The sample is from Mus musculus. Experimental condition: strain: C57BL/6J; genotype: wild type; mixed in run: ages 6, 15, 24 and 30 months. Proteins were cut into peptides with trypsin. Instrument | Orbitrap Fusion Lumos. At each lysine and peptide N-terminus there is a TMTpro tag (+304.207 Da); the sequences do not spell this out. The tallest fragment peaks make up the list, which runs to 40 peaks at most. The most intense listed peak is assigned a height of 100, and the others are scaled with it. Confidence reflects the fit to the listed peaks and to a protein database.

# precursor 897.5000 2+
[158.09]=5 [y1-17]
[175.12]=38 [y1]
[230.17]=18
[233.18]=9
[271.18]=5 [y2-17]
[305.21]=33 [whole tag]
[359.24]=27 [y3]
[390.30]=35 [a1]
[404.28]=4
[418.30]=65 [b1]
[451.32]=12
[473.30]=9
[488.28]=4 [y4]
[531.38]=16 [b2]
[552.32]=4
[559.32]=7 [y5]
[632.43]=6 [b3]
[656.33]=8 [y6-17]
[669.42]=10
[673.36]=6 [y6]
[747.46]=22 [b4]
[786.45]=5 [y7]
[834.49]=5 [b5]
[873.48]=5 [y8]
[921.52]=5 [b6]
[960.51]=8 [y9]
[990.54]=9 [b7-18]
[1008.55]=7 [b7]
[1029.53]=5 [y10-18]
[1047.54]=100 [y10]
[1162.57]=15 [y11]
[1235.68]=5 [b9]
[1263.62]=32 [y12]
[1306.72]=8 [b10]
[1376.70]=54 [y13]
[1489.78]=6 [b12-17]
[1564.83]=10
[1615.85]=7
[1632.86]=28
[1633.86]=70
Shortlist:
1. IITDSSSLNAEAIR (99%)
Modifications: only the fixed ones
Chemical formula: C70[13C]7H133N19[15N]2O27
Calculated monoisotopic mass: 1792.9855 Da
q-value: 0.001
Protein match: Spectrin beta chain, non-erythrocytic 1 (Sptbn1, Q62261)
Location: 1551-1564
Observed mass: 1792.985 Da
Order taken from the database: A12-I13